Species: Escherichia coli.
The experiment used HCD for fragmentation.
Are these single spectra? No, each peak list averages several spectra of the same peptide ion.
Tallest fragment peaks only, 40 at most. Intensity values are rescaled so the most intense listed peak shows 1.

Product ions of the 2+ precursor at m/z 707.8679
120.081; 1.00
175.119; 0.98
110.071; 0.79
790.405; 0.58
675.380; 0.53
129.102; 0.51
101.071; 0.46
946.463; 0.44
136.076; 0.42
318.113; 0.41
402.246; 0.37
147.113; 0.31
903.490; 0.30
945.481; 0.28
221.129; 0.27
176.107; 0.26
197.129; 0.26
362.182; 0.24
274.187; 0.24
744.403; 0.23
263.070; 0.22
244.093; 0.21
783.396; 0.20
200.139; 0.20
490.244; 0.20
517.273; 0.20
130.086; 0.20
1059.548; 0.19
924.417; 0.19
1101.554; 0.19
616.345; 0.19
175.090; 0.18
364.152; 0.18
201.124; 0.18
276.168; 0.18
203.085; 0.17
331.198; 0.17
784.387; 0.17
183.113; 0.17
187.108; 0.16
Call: LNQLSN[Deamidated]QVDNLR (near certain, 98%)
Chemical formula: C58H99N19O22; Share of listed intensity explained: 26%; Species: Escherichia coli; Order not shown by the fragments: L1-Q3, S5-N6, N10-L11
Fragment annotation: [(101.071, "imm Q"), (175.119, "y1"), (200.139, "a2"), (402.246, "y3"), (517.273, "y4"), (616.345, "y5"), (744.403, "y6"), (946.463, "y8"), (1059.548, "y9")]